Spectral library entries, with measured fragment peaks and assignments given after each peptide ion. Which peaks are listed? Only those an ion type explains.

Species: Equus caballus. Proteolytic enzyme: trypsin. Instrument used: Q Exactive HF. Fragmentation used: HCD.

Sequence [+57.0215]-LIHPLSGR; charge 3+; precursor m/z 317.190
#1 m/z 110.071 RelativeIntensity 0.41 ann immonium H
#2 m/z 112.087 RelativeIntensity 0.02 ann immonium R-NH3
#3 m/z 143.118 RelativeIntensity 0.61 ann a1
#4 m/z 145.060 RelativeIntensity 0.01 ann internal SG
#5 m/z 158.092 RelativeIntensity 0.06 ann y1-NH3
#6 m/z 160.090 RelativeIntensity 0.02 ann y3++
#7 m/z 175.119 RelativeIntensity 0.15 ann y1
#8 m/z 183.112 RelativeIntensity 0.01 ann internal LS-H2O
#9 m/z 183.149 RelativeIntensity 0.12 ann internal PL-CO
#10 m/z 201.123 RelativeIntensity 0.01 ann internal LS
#11 m/z 211.145 RelativeIntensity 0.04 ann internal PL
#12 m/z 215.113 RelativeIntensity 0.03 ann y2-NH3
#13 m/z 223.155 RelativeIntensity 0.09 ann internal IH-CO
#14 m/z 232.140 RelativeIntensity 0.12 ann y2
#15 m/z 235.120 RelativeIntensity 0.07 ann internal HP
#16 m/z 251.150 RelativeIntensity 0.29 ann internal IH
#17 m/z 256.155 RelativeIntensity 0.02 ann y5-H2O++
#18 m/z 256.201 RelativeIntensity 0.05 ann a2
#19 m/z 265.158 RelativeIntensity 0.16 ann y5++
#20 m/z 298.178 RelativeIntensity 0.02 ann internal PLS
#21 m/z 301.162 RelativeIntensity 0.02 ann y3-H2O
#22 m/z 302.148 RelativeIntensity 0.05 ann y3-NH3
#23 m/z 319.172 RelativeIntensity 0.56 ann y3
#24 m/z 324.682 RelativeIntensity 0.11 ann y6-H2O++
#25 m/z 333.687 RelativeIntensity 0.21 ann y6++
#26 m/z 390.230 RelativeIntensity 0.01 ann y7++
#27 m/z 414.246 RelativeIntensity 0.01 ann y4-H2O
#28 m/z 415.231 RelativeIntensity 0.01 ann y4-NH3
#29 m/z 421.255 RelativeIntensity 0.02 ann b3
#30 m/z 432.256 RelativeIntensity 0.21 ann y4
#31 m/z 511.299 RelativeIntensity 0.03 ann y5-H2O
#32 m/z 512.282 RelativeIntensity 0.04 ann y5-NH3
#33 m/z 529.308 RelativeIntensity 1.00 ann y5
#34 m/z 666.366 RelativeIntensity 0.01 ann y6
Estimated probability: 90%